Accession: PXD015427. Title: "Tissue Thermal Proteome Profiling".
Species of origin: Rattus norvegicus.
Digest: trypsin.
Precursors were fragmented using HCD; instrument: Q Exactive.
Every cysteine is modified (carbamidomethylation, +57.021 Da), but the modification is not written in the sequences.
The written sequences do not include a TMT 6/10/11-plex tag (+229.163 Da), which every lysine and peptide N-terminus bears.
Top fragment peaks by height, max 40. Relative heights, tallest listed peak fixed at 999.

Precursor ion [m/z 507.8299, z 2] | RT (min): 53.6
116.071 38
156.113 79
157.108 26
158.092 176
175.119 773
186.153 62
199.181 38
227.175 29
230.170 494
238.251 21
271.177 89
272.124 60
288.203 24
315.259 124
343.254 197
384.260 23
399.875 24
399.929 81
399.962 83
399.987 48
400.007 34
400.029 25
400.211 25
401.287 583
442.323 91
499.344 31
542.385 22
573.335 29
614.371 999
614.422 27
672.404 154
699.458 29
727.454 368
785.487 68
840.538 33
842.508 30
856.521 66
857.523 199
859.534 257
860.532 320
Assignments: 175.119 (y1); 288.203 (y2); 401.287 (y3); 573.335 (y5); 672.404 (y6); 343.254 (b1); 442.323 (b2); 499.344 (b3); 614.371 (b4); 727.454 (b5); 840.538 (b6); 157.108 (y1-H2O); 158.092 (y1-NH3); 271.177 (y2-NH3); 384.260 (y3-NH3); 315.259 (a1); 699.458 (a5); 199.181 (int(LL-CO)); 227.175 (int(LL)); 272.124 (int(VGD)); 230.170 (whole tag)
Best match: LVGDLLR (50%); else IVGDLLR (50%)
Observed mass: 1013.645 Da